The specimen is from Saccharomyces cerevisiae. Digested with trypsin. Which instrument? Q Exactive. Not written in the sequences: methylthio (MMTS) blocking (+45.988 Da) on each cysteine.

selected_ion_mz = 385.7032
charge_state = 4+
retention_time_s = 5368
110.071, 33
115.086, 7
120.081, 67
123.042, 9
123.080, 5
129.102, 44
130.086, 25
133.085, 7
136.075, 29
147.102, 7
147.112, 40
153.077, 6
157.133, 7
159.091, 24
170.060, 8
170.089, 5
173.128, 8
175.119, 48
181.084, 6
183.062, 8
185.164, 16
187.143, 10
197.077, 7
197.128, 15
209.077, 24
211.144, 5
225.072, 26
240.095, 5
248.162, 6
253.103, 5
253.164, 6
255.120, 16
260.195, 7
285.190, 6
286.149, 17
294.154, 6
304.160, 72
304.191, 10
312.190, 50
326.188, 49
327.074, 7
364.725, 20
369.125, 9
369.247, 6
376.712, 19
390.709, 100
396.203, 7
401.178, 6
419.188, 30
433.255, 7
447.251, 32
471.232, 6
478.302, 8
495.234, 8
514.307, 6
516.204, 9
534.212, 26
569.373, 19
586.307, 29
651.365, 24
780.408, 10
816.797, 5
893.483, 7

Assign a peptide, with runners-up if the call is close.
1. LRFPHELIDDER - near certain, 99%

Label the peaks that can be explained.
m/z 175.119: y(1)
m/z 304.160: y(2)
m/z 419.188: y(3)
m/z 534.212: y(4)
m/z 514.307: b(4)
m/z 651.365: b(5)
m/z 326.188: b(5)(2+)
m/z 780.408: b(6)
m/z 390.709: b(6)(2+)
m/z 893.483: b(7)
m/z 447.251: b(7)(2+)
m/z 286.149: y(2)-H2O
m/z 401.178: y(3)-H2O
m/z 516.204: y(4)-H2O
m/z 253.164: b(2)-NH3
m/z 110.071: imm(H)
m/z 120.081: imm(F)

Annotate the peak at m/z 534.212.
m/z: 534.212 | Ion: y(4) | Description: the last 4 residues (DDER), charge 1+

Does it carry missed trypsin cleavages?
Missed sites: 1, after R2.

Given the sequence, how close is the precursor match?
Theoretical m/z = 385.7033, thus error = -0.3 ppm.